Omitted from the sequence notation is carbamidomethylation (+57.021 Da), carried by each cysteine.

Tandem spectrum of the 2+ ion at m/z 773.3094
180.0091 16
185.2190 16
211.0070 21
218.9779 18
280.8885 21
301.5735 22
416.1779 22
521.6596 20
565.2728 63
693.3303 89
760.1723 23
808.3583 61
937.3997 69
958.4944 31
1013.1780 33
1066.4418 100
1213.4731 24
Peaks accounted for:
565.27  y5
693.33  y7 +GA
808.36  y8 +D
937.40  y9 +E
1066.44  y10 +E
1213.47  y11 +M(+15.99)
416.18  b5-CH4SO
Suggested sequence: GSTSM(+15.99)EEDGAGFGER
Reliability: probable
PTMs: oxidation on M5
Precursor error: -0.4 ppm
From protein: Oxidoreductase-like domain-containing protein (CTHT_0044890, G0S982)
Taxon: Chaetomium thermophilum
Measured neutral mass: 1544.604 Da

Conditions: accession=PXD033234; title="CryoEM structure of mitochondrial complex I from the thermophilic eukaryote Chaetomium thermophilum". This one is from Thermochaetoides thermophila. Sample conditions: material: purified mitochondrial complex I. The proteins were cleaved with trypsin. Precursors were fragmented using HCD; instrument: Orbitrap Fusion Lumos.